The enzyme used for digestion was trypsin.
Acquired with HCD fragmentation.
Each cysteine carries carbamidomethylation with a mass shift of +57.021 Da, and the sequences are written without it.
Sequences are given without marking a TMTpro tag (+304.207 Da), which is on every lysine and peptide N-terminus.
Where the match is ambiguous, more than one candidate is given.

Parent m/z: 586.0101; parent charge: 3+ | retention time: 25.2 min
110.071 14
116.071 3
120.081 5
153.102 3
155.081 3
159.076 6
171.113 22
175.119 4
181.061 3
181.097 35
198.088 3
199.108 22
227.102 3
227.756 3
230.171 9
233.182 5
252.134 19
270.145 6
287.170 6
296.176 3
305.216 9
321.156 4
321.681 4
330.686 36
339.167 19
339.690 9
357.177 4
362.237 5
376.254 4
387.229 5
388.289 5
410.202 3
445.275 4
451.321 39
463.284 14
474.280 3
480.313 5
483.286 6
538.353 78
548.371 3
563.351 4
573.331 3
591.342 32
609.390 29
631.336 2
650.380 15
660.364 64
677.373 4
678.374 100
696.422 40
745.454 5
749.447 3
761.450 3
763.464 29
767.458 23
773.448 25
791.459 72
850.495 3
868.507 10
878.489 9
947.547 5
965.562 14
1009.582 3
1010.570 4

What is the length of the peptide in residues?
The peptide has 12 residues.

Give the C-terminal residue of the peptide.
Lysine (K).

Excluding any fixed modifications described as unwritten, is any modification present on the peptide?
No, none.

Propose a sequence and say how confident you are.
GTQSLPTASASK, probability 99%

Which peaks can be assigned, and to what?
[(451.321, "y1"), (538.353, "y2"), (609.390, "y3"), (696.422, "y4"), (767.458, "y5"), (868.507, "y6"), (965.562, "y7"), (483.286, "y7^2+"), (362.237, "b1"), (463.284, "b2"), (591.342, "b3"), (678.374, "b4"), (791.459, "b5"), (749.447, "y5-H2O"), (850.495, "y6-H2O"), (947.547, "y7-H2O"), (474.280, "y7-H2O^2+"), (445.275, "b2-H2O"), (573.331, "b3-H2O"), (660.364, "b4-H2O"), (773.448, "b5-H2O"), (563.351, "a3"), (650.380, "a4"), (763.464, "a5"), (159.076, "int AS"), (171.113, "int PT-CO"), (181.097, "int PT-H2O"), (199.108, "int PT"), (252.134, "int PTA-H2O"), (270.145, "int PTA"), (357.177, "int PTAS"), (305.216, "cleaved tag")]

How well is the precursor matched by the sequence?
The calculated value is m/z 586.0081, and the resulting error is +3.5 ppm.